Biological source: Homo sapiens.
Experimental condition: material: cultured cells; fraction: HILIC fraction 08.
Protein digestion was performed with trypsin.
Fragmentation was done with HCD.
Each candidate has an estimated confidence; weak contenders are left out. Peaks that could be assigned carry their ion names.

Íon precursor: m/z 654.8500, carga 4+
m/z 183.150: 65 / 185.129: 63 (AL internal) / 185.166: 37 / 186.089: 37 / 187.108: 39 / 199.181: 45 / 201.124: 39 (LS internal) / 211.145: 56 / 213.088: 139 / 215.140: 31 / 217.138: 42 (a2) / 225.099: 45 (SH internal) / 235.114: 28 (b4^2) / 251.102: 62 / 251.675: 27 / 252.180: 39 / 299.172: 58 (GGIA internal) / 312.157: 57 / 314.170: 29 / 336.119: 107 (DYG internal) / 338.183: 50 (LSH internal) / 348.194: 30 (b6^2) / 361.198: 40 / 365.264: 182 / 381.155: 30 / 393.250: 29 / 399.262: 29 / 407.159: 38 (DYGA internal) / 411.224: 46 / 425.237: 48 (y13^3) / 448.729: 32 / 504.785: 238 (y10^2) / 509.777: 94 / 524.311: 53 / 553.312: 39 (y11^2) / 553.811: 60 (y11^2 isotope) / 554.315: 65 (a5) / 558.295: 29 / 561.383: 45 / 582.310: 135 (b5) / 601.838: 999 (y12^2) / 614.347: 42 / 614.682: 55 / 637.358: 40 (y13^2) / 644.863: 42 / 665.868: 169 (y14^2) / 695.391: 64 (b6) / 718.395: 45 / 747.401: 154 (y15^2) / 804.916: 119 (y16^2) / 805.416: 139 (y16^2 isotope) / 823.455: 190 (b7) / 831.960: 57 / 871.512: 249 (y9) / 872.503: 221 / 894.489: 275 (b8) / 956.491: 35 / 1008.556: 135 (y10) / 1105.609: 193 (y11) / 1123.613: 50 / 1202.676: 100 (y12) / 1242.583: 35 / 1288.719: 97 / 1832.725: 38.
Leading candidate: MLSHLLQALDYGAPPHGGIALGLDR with an M+1 precursor (prob. 90%)
Modifications: none
Molecular formula: C117H187N33O33S
Monoisotopic mass: 2614.3690 Da
Share of listed intensity explained: 66%
Cleavages seen: 13 of 24
Species: Homo sapiens
Order taken from the database: M1-H4, G17-R25